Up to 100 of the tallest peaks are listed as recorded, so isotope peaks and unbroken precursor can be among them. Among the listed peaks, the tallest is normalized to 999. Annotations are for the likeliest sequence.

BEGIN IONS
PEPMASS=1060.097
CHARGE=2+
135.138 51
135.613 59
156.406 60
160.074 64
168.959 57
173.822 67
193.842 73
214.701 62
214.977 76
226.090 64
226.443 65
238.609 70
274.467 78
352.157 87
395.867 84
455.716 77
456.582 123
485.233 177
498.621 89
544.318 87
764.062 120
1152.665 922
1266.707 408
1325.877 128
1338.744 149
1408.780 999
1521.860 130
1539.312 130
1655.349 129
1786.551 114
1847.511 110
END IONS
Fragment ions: 1408.78 y14, 1152.67 y11, 1266.71 y12, 485.23 b5, 1521.86 y15, 544.32 y5
Rank 1: AVGEQLIAANPVELAVGNVVR, 90%
PTMs: none
Elemental formula: C93H159N27O29
Monoisotopic mass: 2118.1797 Da
Explained intensity: 55%
Cleavages seen: 6 of 20
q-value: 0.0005
Measured neutral mass: 2118.179 Da
Residues whose order the peaks leave open: A1-Q5, P11-V16, G17-R21

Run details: Organism(s): Arabidopsis thaliana. The peptides result from digestion with trypsin. Instrument for these spectra: Q Exactive. Multiply charged fragments may be listed at their singly charged m/z, since the data were charge-deconvoluted.